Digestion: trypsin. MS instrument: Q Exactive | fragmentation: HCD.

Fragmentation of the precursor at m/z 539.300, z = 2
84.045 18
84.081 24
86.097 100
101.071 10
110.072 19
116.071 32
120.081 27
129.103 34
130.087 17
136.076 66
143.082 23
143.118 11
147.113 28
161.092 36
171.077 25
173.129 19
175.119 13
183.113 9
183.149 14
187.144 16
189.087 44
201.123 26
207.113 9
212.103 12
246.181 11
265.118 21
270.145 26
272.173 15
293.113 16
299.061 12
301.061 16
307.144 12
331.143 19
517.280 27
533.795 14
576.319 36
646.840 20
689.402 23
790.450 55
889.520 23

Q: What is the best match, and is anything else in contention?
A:
#1 STVTLGC(+57.02)LVK [very high, 99%]

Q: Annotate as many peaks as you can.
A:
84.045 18 unknown
84.081 24 immonium K-NH3
86.097 100 immonium L/I
101.071 10 unknown
110.072 19 unknown
116.071 32 unknown
120.081 27 unknown
129.103 34 y1-H2O
130.087 17 y1-NH3
136.076 66 unknown
143.082 23 unknown
143.118 11 unknown
147.113 28 y1
161.092 36 a2
171.077 25 b2-H2O
173.129 19 internal TV-CO
175.119 13 unknown
183.113 9 internal TV-H2O
183.149 14 unknown
187.144 16 unknown
189.087 44 b2
201.123 26 internal TV
207.113 9 unknown
212.103 12 unknown
246.181 11 y2
265.118 21 unknown
270.145 26 b3-H2O
272.173 15 unknown
293.113 16 unknown
299.061 12 unknown
301.061 16 unknown
307.144 12 unknown
331.143 19 internal LGC(+57.02)
517.280 27 unknown
533.795 14 unknown
576.319 36 y5
646.840 20 unknown
689.402 23 y6
790.450 55 y7
889.520 23 y8

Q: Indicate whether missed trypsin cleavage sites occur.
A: There are none.

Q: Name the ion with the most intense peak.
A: mz=86.097; ion=immonium L/I; description=the immonium ion of leucine or isoleucine

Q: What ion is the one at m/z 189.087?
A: m/z 189.087: b2, the first 2 residues (ST), charge 1+.

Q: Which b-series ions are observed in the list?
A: b2.